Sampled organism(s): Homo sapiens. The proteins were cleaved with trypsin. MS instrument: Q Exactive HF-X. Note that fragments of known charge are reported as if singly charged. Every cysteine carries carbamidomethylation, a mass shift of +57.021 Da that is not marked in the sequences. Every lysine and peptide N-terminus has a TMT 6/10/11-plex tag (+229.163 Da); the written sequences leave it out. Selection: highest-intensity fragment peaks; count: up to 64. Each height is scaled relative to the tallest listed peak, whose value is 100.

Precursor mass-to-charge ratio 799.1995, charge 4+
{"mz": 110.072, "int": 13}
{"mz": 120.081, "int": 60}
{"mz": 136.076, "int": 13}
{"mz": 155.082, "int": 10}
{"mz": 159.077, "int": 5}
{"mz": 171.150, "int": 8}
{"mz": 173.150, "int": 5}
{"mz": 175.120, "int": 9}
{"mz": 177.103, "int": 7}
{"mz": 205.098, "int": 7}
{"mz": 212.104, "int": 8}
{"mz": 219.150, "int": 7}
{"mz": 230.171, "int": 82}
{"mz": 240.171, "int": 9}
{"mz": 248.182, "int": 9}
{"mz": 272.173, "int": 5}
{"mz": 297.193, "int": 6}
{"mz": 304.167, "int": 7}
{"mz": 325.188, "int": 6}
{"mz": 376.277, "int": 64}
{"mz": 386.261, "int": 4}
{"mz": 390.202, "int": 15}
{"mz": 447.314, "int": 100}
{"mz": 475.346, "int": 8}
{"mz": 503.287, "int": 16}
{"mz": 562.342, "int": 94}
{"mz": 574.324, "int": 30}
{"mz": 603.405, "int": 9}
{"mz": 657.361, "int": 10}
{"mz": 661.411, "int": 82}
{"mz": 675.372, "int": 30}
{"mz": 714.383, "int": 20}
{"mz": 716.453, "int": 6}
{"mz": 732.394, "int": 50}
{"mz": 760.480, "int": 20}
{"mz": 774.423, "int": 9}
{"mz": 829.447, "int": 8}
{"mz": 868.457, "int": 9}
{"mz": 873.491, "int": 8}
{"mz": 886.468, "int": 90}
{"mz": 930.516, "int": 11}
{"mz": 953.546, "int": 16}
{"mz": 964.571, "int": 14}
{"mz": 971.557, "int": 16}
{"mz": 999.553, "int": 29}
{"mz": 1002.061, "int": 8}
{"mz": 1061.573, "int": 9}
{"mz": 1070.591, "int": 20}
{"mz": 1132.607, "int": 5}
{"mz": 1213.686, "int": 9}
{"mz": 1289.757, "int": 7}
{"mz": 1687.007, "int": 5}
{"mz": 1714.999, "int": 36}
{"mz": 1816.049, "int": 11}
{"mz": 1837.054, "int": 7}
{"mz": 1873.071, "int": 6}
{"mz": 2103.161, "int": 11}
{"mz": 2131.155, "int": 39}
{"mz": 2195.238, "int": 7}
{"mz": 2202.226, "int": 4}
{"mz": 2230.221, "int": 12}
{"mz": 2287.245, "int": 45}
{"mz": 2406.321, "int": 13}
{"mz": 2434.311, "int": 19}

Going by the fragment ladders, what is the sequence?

From precursor m/z 799.1995 and charge 4+, the neutral mass comes to 3192.769 Da.

The y-ion series, read from the C-terminus, with a start of 19.018 (water plus a proton):
y1 376.277: +357.259 = K(+229.16)
y2 447.314: +71.037 = A
y3 562.342: +115.028 = D
y4 661.411: +99.069 = V
y5 760.480: +99.069 = V
y7 964.571: +204.091 = possibly F + G
y? 1837.054: +872.483 = a stretch of undetermined residues
y? 2195.238: +358.184 = a stretch of undetermined residues
Last y ion to whole peptide (MH+): 998.54 = a stretch of undetermined residues

Starting from a proton (1.007), the b series reads from the N-terminus:
b1 390.202: +389.195 = C(+57.02) with the terminal +229.16
b2 503.287: +113.085 = L/I
b3 574.324: +71.037 = A
b4 675.372: +101.048 = T
b5 732.394: +57.022 = G
b6 829.447: +97.053 = P
b7 886.468: +57.021 = G
b8 999.553: +113.085 = L/I
b9 1070.591: +71.038 = A
b? 1714.999: +644.408 = a stretch of undetermined residues
b? 1816.049: +101.050 = T
b? 1873.071: +57.022 = G
b? 2131.155: +258.084 = perhaps E + E
b? 2230.221: +99.066 = V
b? 2287.245: +57.024 = G
b? 2434.311: +147.066 = F

b 1070.591 plus y 1837.054 differs from the neutral mass plus two protons by 287.14 = possibly M + R, or T + W
b 1714.999 plus y 1837.054 differs from the neutral mass plus two protons by 357.27 = K(+229.16)

That gives CLATGPGLA[287.14]KTG[258.084]VGFVVDAK; these steps do not settle the rest. Each L may be isoleucine.

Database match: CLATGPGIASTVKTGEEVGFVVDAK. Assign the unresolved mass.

287.14 Da is STV, whose residues add up to 287.148.
258.084 Da is EE, whose residues add up to 258.085.
Total: 3192.767 Da calculated, 3192.769 Da from the precursor.

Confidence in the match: 99%
Identified fragments: 120.081 = F immonium, 155.082 = internal GP, 159.077 = internal TG, 177.103 = internal GF-CO, 205.098 = internal GF, 212.104 = internal GPG, 230.171 = cleaved tag, 304.167 = internal VGF, 325.188 = internal GPGI, 376.277 = y1, 390.202 = b1, 447.314 = y2, 503.287 = b2, 562.342 = y3, 574.324 = b3, 657.361 = b4-H2O, 661.411 = y4, 675.372 = b4, 714.383 = b5-H2O, 732.394 = b5, 760.480 = y5, 829.447 = b6, 868.457 = b7-H2O, 886.468 = b7, 964.571 = y7, 971.557 = a8, 999.553 = b8, 1070.591 = b9, 1687.007 = a13, 1714.999 = b13, 1816.049 = b14, 1837.054 = y13, 1873.071 = b15, 2103.161 = a17, 2131.155 = b17, 2195.238 = y17, 2202.226 = a18, 2230.221 = b18, 2287.245 = b19, 2406.321 = a20, 2434.311 = b20